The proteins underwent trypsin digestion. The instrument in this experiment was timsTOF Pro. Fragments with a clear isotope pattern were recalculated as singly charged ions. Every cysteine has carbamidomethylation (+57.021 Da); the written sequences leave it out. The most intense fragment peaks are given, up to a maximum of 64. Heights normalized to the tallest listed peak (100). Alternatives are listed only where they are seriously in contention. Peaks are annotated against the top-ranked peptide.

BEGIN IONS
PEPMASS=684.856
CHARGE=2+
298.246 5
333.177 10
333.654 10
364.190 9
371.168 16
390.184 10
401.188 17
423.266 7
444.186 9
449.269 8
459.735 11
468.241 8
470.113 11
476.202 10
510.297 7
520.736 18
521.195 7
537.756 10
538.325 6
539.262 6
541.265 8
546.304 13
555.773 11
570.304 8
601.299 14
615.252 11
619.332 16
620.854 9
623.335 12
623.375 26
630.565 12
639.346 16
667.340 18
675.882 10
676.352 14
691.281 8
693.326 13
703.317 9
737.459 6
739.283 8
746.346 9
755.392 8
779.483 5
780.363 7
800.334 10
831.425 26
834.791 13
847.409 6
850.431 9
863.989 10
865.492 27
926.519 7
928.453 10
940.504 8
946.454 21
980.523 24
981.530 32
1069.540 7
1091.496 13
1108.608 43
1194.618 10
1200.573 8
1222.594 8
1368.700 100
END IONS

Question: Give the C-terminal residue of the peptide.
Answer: K, lysine.

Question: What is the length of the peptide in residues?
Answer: Peptide length = 11 residues.

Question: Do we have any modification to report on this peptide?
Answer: Modifications to report: none.

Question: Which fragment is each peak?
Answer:
- b3-H2O, 371.168
- y3, 423.266
- y4, 510.297
- y9-NH3^2, 546.304
- b5-H2O, 615.252
- y10^2, 619.332
- y5, 623.375
- parent-NH3^2, 676.352
- b6, 746.346
- y7, 865.492
- b8-H2O, 928.453
- b8, 946.454
- y8, 980.523
- b9-H2O, 1091.496
- y9, 1108.608
- b10, 1222.594
- parent, 1368.700

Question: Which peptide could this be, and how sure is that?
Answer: MEKDELLSYIK
How sure: confident

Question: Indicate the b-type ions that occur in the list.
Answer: b6, b8 and b10.

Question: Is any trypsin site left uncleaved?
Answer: The count is 1, after K3.